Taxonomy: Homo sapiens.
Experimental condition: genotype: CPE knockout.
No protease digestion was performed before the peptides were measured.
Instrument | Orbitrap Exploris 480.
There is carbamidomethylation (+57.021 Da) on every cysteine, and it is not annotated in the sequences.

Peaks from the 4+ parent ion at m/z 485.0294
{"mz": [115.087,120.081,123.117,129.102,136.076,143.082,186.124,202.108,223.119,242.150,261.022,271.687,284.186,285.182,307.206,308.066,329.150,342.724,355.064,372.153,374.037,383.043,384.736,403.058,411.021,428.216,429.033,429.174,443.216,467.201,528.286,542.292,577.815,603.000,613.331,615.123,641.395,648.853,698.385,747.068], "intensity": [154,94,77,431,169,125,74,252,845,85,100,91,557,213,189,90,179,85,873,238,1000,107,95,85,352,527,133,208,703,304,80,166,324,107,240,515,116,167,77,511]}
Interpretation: LQKSLAAAAGKQELAKYF
Certainty: strong
Next best: none in contention
PTMs: none | Molecular formula: C89H145N23O25 | Monoisotopic mass: 1936.0782 Da | Error: +5.3 ppm | Share of listed intensity explained: 15% | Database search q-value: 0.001 | Protein match: Somatostatin (SST, P61278) | Taxon: Homo sapiens | Stretches of unproven order: L1-Q2, K3-A6, G10-L14, A15-K16, Y17-F18
Annotation: 329.150 = y2, 528.286 = y4, 542.292 = y9^2+, 577.815 = y10^2+, 613.331 = y11^2+, 648.853 = y12^2+, 242.150 = b2, 641.395 = b6, 120.081 = F immonium, 136.076 = Y immonium